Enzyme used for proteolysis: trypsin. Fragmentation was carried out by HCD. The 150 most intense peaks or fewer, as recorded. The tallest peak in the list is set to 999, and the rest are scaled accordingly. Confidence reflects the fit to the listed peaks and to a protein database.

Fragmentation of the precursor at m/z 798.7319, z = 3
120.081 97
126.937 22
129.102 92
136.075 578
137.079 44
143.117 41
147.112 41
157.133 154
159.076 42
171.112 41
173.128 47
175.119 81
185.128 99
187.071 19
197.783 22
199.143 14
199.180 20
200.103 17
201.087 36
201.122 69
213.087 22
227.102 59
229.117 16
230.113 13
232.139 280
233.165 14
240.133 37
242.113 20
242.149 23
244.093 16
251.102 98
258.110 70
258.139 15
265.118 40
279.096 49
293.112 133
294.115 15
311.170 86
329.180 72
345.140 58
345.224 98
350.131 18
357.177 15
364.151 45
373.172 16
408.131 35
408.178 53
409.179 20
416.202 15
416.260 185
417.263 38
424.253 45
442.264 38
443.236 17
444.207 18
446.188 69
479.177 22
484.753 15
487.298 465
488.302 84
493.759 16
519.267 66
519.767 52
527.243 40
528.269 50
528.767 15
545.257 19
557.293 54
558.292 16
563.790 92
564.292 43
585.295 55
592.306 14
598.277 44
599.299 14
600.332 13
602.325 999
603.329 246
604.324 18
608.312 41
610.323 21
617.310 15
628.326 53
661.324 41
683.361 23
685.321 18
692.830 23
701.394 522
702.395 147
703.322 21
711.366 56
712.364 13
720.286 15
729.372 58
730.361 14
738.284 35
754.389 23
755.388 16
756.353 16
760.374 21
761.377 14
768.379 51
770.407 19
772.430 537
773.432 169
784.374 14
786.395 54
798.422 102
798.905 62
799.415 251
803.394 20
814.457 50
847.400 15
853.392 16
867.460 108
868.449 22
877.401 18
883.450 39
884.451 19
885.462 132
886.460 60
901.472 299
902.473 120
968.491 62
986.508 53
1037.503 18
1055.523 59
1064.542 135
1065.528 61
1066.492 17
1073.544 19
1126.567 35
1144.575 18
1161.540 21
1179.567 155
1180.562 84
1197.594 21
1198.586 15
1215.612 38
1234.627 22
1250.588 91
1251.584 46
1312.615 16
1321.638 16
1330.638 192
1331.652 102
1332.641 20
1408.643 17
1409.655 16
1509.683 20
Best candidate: AIGSIDATGVTSAADYEAVN[Deamidated]AAIGR - near certain, 99%
Modifications: deamidation on N20 | Elemental formula: C101H164N28O39 | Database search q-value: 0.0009 | Precursor neutral mass: 2393.174 Da | Stretches of unproven order: A1-I2
Matched peaks: y1 = 175.119; y2 = 232.139; y3 = 345.224; y4 = 416.260; y5 = 487.298; y6 = 602.325; y7 = 701.394; y8 = 772.430; y9 = 901.472; y10 = 1064.542; y11 = 1179.567; y12 = 1250.588; y13 = 1321.638; y13^2+ = 661.324; y14 = 1408.643; y15 = 1509.683; b2 = 185.128; b3 = 242.149; b4 = 329.180; b5 = 442.264; b6 = 557.293; b7 = 628.326; b8 = 729.372; b9 = 786.395; b10 = 885.462; b11 = 986.508; b12 = 1073.544; b13 = 1144.575; b14 = 1215.612; b15 = 1330.638; y6-NH3 = 585.295; y9-H2O = 883.450; y11-H2O = 1161.540; b4-H2O = 311.170; b5-H2O = 424.253; b7-H2O = 610.323; b8-H2O = 711.366; b9-H2O = 768.379; b10-H2O = 867.460; b11-H2O = 968.491; b12-H2O = 1055.523; b13-H2O = 1126.567; b14-H2O = 1197.594; b15-H2O = 1312.615; a2 = 157.133; a7 = 600.332; internal IG-CO = 143.117; internal TG = 159.076; internal IG = 171.112; internal SI-CO = 173.128; internal DA = 187.071; internal EA = 201.087; internal SI = 201.122; internal ID = 229.117; internal ATG = 230.113; internal DY-CO = 251.102; internal YE-CO = 265.118; internal DY = 279.096; internal YE = 293.112; internal DATG = 345.140; internal ADY = 350.131; internal AVN[Deamidated]A = 357.177; internal YEA = 364.151; internal GSID = 373.172; internal ADYE = 479.177; imm. Y = 136.075; imm. Y 13C = 137.079; internal YE 13C = 294.115; y4 13C = 417.263; y5 13C = 488.302; b6 13C = 558.292; y6 13C = 603.329; y7 13C = 702.395; b8-H2O 13C = 712.364; y8 13C = 773.432; y9-H2O 13C = 884.451; b10 13C = 886.460; y9 13C = 902.473; y11 13C = 1180.562; y12 13C = 1251.584; b15 13C = 1331.652; y14 13C = 1409.655